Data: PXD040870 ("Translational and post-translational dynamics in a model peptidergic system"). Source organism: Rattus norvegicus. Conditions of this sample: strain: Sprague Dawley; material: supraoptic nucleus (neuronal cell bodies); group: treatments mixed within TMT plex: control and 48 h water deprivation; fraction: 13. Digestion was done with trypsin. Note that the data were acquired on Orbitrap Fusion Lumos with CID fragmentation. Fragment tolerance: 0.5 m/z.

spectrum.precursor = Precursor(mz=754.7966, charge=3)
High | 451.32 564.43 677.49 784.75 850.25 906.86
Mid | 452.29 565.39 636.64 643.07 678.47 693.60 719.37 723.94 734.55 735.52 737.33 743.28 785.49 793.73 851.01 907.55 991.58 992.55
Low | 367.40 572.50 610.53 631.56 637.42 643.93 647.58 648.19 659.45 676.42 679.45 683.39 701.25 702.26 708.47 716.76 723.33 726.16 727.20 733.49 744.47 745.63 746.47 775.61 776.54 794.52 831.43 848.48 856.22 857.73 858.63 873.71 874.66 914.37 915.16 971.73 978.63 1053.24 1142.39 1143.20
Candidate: [+304.2071]-LNIVSC[+57.0215]PPVTTVLIK[+304.2071], probability 99%
Modifications: a TMTpro tag on the N-terminus, carbamidomethylation on C6 and a TMTpro tag on K15; Calculated monoisotopic mass: 2261.3678 Da; Mass error: +0.1 ppm; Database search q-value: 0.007; Source protein: Amyloid-beta A4 precursor protein-binding family A member 2 (Apba2, O35431); Precursor neutral mass: 2261.368 Da
Peaks accounted for: 451.32 [y1+], 452.29 [y1+ isotope], 564.43 [y2+], 565.39 [y2+ isotope], 636.64 [y9++], 643.07 [b9++], 659.45 [y3-H2O+], 677.49 [y3+], 678.47 [y3+ isotope], 693.60 [b10++], 776.54 [y4+], 784.75 [b12-H2O++], 793.73 [b12++], 831.43 [b5+], 850.25 [b13++], 906.86 [b14++], 978.63 [y6+], 991.58 [b6+], 992.55 [b6+ isotope]